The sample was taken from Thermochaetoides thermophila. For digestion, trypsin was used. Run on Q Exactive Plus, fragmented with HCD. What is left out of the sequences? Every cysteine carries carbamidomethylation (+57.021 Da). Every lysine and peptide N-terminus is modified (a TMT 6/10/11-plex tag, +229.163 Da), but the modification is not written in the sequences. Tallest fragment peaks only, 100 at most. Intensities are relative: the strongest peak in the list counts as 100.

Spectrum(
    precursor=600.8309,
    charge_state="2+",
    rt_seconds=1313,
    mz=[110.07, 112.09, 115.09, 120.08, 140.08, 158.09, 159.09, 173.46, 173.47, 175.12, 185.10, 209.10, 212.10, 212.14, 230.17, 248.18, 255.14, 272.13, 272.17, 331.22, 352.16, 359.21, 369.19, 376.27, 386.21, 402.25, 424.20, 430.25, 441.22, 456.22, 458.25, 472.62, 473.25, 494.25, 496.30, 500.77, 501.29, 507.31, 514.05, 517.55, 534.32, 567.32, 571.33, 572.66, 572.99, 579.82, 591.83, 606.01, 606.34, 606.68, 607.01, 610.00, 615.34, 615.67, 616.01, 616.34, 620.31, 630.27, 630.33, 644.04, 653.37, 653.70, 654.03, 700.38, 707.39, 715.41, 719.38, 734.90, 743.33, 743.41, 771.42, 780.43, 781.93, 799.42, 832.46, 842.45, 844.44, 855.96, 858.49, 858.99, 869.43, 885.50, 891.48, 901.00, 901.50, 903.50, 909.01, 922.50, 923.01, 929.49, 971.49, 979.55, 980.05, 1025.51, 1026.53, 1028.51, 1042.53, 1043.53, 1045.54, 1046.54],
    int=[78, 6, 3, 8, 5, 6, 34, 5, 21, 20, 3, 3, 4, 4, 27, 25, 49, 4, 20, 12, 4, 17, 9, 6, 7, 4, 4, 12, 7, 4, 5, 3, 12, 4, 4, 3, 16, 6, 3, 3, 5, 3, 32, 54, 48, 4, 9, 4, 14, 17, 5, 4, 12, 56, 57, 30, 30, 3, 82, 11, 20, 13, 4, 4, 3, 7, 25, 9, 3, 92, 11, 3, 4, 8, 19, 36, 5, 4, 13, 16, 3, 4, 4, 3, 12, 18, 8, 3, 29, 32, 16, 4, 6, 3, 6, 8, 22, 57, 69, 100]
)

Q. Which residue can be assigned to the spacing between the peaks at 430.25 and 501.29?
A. The gap is 71.04, which matches alanine (A), residue mass 71.04.

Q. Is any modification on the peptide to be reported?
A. No, there is none to report.

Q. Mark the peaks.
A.
- R-NH3 immonium, 112.09
- y1-NH3, 158.09
- W immonium, 159.09
- y1, 175.12
- tag ion, 230.17
- y2-NH3, 255.14
- y2, 272.17
- a1, 331.22
- b1, 359.21
- y6^2+, 386.21
- a2, 402.25
- b2, 430.25
- y3-NH3, 441.22
- y3, 458.25
- b3, 501.29
- y4, 571.33
- prec-H2O^2+, 591.83
- b4, 630.33
- y5, 700.38
- a5, 715.41
- b5, 743.41
- y6, 771.42
- y7, 842.45
- a6, 901.50
- b6, 929.49

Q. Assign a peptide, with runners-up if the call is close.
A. {"EAAELWPR": "very high, 99%"}

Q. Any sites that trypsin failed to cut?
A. No site was missed.

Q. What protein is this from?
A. 60S ribosomal protein l23-like protein (CTHT_0074440, G0SI44, Chaetomium thermophilum), residues 123 to 130.